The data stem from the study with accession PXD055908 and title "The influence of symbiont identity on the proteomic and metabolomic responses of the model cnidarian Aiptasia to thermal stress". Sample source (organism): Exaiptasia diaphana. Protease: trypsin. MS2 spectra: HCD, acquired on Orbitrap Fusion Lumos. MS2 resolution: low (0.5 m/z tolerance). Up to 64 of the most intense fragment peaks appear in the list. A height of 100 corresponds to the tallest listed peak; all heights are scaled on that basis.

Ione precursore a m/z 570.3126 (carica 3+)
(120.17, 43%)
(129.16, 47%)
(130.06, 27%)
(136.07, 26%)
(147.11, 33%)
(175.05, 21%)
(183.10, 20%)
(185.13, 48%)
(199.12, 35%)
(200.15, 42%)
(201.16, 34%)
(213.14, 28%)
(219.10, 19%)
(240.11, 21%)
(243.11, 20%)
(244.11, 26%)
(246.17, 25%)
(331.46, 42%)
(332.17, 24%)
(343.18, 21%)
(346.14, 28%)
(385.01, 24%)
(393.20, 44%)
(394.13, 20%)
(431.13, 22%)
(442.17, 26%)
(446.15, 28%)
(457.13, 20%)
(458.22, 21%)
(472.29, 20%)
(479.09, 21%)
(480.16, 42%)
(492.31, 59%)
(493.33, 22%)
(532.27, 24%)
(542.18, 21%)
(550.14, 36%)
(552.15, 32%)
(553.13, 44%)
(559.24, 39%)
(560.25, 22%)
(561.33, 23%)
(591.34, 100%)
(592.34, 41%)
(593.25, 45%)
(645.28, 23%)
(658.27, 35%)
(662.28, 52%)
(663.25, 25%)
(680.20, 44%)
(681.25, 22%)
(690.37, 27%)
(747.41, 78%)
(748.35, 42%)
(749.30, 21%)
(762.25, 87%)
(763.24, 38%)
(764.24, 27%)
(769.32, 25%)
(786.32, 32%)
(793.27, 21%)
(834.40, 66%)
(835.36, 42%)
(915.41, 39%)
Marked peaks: 591.34 y5, 762.25 b7, 747.41 y7, 834.40 y8, 492.31 y4, 185.13 a2, 393.20 y3, 120.17 immonium F, 835.36 y8 iso1, 748.35 y7 iso1, 592.34 y5 iso1, 763.24 b7 iso1, 147.11 y1, 213.14 b2, 690.37 y6, 246.17 y2, 532.27 y10(2+), 431.13 b4, 493.33 y4 iso1
Matches: {"IVAM[Oxidation]SEDLSGVVVFVK": "very high, 99%"}
Molecular formula: C77H129N17O24S; Error: +2.5 ppm; Backbone bonds with an ion: 12 of 15; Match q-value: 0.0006; Source protein: Thioredoxin (A0A913WZC5); Taxon: Exaiptasia diaphana; Precursor neutral mass: 1707.916 Da